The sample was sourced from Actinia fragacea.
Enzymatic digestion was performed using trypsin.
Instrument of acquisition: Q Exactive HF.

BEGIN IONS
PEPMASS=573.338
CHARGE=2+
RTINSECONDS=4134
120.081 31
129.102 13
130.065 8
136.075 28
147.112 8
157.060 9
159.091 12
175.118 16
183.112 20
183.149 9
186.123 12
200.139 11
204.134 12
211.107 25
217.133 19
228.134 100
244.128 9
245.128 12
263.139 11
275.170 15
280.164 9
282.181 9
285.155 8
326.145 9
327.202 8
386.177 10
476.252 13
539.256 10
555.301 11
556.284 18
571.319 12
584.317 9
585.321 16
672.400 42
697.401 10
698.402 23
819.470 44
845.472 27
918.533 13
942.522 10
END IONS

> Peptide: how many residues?
It has 11 residues.

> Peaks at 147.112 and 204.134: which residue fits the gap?
The gap equals 57.022 and corresponds to glycine (G), which has a residue mass of 57.021.

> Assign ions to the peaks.
  147.11 y1 +K
  204.13 y2 +G
  275.17 y3 +A
  672.40 y7
  819.47 y8 +F
  918.53 y9 +V
  228.13 b2 +LN
  327.20 b3 +V
  129.10 y1-H2O
  186.12 y2-H2O
  211.11 b2-NH3
  200.14 a2
  285.16 GLN internal
  120.08 imm. F

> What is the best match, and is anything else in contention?
LNVFGLNLAGK
Reliability: firm, 99%
Also possible: nothing close

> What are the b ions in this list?
b2 and b3.

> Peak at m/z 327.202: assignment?
The ion b3 accounts for m/z 327.202: the first 3 residues (LNV), charge 1+.

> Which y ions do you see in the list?
y1, y2, y3, y7, y8 and y9.